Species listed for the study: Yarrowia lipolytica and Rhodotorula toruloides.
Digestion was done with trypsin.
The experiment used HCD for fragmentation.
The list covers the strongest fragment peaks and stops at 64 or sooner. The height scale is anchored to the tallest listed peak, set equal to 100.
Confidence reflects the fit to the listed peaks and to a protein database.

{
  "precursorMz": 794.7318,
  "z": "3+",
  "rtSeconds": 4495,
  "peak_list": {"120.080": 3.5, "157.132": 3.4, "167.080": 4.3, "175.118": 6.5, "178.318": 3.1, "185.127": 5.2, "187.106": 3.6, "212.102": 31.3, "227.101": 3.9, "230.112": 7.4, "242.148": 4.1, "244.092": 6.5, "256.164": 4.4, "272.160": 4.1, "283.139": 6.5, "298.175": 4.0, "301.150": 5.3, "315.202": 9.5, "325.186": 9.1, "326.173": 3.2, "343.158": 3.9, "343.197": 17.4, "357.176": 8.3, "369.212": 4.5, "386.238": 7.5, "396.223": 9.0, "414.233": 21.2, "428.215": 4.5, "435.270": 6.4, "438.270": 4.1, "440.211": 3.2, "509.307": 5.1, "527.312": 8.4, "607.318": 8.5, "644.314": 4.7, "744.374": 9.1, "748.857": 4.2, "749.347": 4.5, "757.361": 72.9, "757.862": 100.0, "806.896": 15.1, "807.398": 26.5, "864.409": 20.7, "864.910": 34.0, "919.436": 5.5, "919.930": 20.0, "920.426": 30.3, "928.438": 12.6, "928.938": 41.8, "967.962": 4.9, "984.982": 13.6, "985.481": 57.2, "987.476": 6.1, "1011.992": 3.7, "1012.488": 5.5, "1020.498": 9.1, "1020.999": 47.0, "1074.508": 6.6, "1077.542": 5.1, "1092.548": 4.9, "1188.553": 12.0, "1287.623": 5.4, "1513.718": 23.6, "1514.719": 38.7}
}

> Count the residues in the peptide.
Peptide length = 22 residues.

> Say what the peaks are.
757.862  y13++ iso1
757.361  y13++
1514.719  y13 iso1
864.910  y15++ iso1
212.102  b3-H2O
920.426  y16-NH3++ iso1
807.398  y14++ iso1
1513.718  y13
414.233  b5
864.409  y15++
919.930  y16-NH3++
343.197  b4
806.896  y14++
984.982  y17++
928.438  y16++
1188.553  y10
315.202  a4
744.374  y6
1020.498  y18++
325.186  b4-H2O
396.223  b5-H2O
607.318  y5
527.312  b6
357.176  internal LQD
386.238  a5
230.112  b3
1074.508  y9
244.092  internal QD
175.118  y1
283.139  internal VNS-H2O
435.270  y3
987.476  y8
1012.488  y18-NH3++ iso1
919.436  y16-H2O++
1287.623  y11
301.150  internal VNS
185.127  internal AL
509.307  b6-H2O
644.314  y11++
428.215  internal ALQD
256.164  internal ALA
272.160  internal SAL
242.148  internal LQ
343.158  internal QDV
227.101  internal PE
1011.992  y18-NH3++
120.080  F immonium
157.132  internal AL-CO
440.211  internal QDVP
326.173  internal VPE

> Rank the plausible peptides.
#1 ASALALQDVPEVNSGWHGDFIR: 99%

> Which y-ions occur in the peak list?
y1, y3, y5, y6, y8, y9, y10, y11, y13, y14, y15, y16, y17 and y18.

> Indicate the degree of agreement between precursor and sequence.
The m/z should be 794.7327 in theory, so the error is -1.2 ppm.

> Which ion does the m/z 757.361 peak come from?
The ion observed at m/z 757.361 is y13++. It represents the last 13 residues (PEVNSGWHGDFIR), charge 2+.

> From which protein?
Acetyltransferase component of pyruvate dehydrogenase complex (RHTO0S_08e01816g, A0A061B0V2, Rhodotorula toruloides), residues 413 to 434; the same sequence is also encoded elsewhere (other genes: 3).